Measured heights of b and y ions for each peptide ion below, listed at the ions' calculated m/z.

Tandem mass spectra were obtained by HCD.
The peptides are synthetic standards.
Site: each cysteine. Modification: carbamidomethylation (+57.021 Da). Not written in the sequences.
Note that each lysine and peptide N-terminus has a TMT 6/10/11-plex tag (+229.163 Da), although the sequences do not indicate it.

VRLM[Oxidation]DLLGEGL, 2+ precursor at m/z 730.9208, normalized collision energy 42
132.102 65 y1
189.123 90 y2
318.166 3 y3
329.239 13 b1
375.187 6 y4
430.747 100 b5++
485.340 13 b2
487.289 16 b6++
543.831 10 b7++
572.341 6 b8++
598.424 3 b3
636.863 6 b9++
860.486 16 b5
973.570 3 b6

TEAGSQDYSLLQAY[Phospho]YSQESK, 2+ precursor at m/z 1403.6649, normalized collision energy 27
331.218 14 b1
376.276 31 y1
460.260 35 b2
463.308 39 y2
531.298 28 b3
592.350 16 y3
675.351 12 b5
720.409 18 y4
803.410 27 b6
807.441 28 y5
918.437 100 b7
970.504 38 y6
1081.500 37 b8
1168.532 13 b9
1213.534 28 y7
1281.616 35 b10
1284.571 40 y8
1522.759 23 b12
1525.714 19 y10
1593.796 15 b13
1725.830 12 y12
1836.825 13 b14
1888.893 39 y13

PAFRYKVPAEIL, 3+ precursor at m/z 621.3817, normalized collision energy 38
132.102 20 y1
245.186 20 y2
351.218 7 b4++
398.260 10 b2
542.318 12 y5
545.328 7 b3
611.379 10 b6++
659.408 2 y9++
660.913 17 b7++
701.430 2 b4
709.440 5 b8++
744.958 20 b9++
768.461 5 y11++
809.479 100 b10++
866.022 7 b11++
1161.708 5 y8